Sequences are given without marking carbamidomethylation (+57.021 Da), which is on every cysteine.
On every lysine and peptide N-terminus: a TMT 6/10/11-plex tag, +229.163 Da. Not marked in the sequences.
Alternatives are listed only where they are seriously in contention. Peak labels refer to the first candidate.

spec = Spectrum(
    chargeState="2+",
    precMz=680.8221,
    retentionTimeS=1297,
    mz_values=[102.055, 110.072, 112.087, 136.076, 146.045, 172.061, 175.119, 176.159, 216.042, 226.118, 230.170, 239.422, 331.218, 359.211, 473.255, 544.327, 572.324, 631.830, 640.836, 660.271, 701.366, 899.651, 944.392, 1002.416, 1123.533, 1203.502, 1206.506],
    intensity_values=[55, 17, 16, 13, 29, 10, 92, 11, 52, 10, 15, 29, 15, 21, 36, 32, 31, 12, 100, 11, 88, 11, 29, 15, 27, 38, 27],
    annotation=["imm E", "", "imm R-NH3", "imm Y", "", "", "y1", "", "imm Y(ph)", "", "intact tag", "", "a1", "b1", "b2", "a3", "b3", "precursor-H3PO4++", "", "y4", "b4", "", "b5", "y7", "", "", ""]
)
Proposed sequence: ENVEY(ph)IER
Confidence in the match: 99%
Modified residues: phosphorylation on Y5 | Calculated mass: 1359.6275 Da | Share of listed intensity explained: 63% | From protein: Zinc finger Ran-binding domain-containing protein 2 (ZRANB2, O95218)

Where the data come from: Taxonomy: Homo sapiens. Sample details: material: epithelial cells; health: HER2-positive breast cancer; extract: phosphotyrosine immunoprecipitation and IMAC phosphopeptide enrichment. For digestion, trypsin was used. Acquired on Q Exactive with HCD.